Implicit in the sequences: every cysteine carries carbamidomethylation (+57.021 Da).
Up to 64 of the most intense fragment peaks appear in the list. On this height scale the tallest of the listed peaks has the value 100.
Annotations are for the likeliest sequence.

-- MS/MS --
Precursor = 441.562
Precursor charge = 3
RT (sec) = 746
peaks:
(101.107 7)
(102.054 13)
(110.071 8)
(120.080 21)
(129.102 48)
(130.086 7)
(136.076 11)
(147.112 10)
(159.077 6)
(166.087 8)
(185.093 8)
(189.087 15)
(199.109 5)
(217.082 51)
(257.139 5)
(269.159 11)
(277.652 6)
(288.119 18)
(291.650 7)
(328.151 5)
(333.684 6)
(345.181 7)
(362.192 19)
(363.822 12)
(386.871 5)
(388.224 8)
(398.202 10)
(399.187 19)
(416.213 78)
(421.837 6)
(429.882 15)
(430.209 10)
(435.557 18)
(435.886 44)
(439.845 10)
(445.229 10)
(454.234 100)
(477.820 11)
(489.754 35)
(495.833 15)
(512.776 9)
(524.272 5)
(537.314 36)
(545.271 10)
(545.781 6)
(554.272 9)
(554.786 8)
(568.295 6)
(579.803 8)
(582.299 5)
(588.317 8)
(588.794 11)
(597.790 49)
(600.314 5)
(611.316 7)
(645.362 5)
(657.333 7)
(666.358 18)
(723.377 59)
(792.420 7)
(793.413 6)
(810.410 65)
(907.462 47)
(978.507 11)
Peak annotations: y1 +F 166.087, y4 +SRK 537.314, y4++ 269.159, y5 +E 666.358, y5++ 333.684, y6 +G 723.377, y6++ 362.192, y7 +S 810.410, y8 +P 907.462, y8++ 454.234, y9 +A 978.507, y9++ 489.754, y10++ +E 554.272, y11++ +S 597.790, b3 +KSE 345.181, b4 +A 416.213, b5++ +P 257.139, y8-H2O++ 445.229, y10-H2O++ 545.271, y11-H2O++ 588.794, b2-NH3 199.109, b3-NH3 328.151, b4-H2O 398.202, b4-NH3 399.187, b6-H2O++ 291.650, a1 101.107, precursor-H2O+++ 435.557, precursor-NH3+++ 435.886, internal PS 185.093, internal SE-CO 189.087, internal SE 217.082, internal SEA 288.119, imm E 102.054, imm F 120.080
Candidates:
* KSEAPSGESRKF (confident, 99%)
Modified residues: none
Molecular formula: C56H91N17O20
Matched intensity: 75%
Cleavages seen: 9 of 11
Measured neutral mass: 1321.664 Da
Order not shown by the fragments: S9-K11

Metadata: Taxonomy: Homo sapiens. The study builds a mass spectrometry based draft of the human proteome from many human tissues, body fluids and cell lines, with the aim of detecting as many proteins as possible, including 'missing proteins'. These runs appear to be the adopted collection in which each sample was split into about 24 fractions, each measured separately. MS/MS fragmentation: HCD.